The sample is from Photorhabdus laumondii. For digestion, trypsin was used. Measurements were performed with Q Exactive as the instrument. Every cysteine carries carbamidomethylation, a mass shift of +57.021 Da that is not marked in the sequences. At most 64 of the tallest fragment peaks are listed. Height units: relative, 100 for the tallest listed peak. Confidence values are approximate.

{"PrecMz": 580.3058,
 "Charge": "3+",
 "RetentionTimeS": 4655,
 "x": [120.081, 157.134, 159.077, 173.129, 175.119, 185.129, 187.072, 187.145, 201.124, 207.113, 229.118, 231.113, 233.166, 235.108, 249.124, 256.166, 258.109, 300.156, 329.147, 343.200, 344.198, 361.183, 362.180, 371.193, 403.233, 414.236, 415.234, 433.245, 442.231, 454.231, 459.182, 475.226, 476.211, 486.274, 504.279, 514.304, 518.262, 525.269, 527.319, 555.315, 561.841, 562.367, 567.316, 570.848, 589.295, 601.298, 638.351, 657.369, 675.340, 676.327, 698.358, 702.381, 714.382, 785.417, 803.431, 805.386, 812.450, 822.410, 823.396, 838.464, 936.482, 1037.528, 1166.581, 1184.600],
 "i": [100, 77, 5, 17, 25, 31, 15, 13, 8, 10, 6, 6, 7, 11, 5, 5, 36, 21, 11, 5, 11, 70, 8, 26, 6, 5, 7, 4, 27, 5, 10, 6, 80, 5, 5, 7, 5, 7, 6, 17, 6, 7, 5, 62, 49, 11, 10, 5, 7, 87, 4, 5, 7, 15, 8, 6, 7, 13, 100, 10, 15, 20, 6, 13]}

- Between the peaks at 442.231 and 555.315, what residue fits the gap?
  The two peaks differ by 113.084; this matches leucine or isoleucine (L/I), residue mass 113.084.

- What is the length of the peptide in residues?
  Number of residues: 16.

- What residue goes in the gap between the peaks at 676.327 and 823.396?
  The gap is 147.069, which matches phenylalanine (F), residue mass 147.068.

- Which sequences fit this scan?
  ALDAALFTIFSIN(deam)GER
Confidence: 99%

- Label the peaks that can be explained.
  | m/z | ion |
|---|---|
| 175.119 | y1 |
| 361.183 | y3 |
| 476.211 | y4 |
| 589.295 | y5 |
| 676.327 | y6 |
| 823.396 | y7 |
| 936.482 | y8 |
| 1037.528 | y9 |
| 1184.600 | y10 |
| 185.129 | b2 |
| 300.156 | b3 |
| 371.193 | b4 |
| 442.231 | b5 |
| 555.315 | b6 |
| 702.381 | b7 |
| 803.431 | b8 |
| 459.182 | y4-NH3 |
| 805.386 | y7-H2O |
| 1166.581 | y10-H2O |
| 785.417 | b8-H2O |
| 157.134 | a2 |
| 343.200 | a4 |
| 414.236 | a5 |
| 527.319 | a6 |
| 159.077 | internal-DA-CO |
| 173.129 | internal-SI-CO |
| 187.072 | internal-DA |
| 201.124 | internal-SI |
| 207.113 | internal-FS-CO |
| 229.118 | internal-LD |
| 231.113 | internal-FT-H2O |
| 235.108 | internal-FS |
| 249.124 | internal-FT |
| 256.166 | internal-AAL |
| 258.109 | internal-DAA |
| 403.233 | internal-AALF |
| 433.245 | internal-ALFT |
| 120.081 | imm. F |
| 362.180 | y3 13C |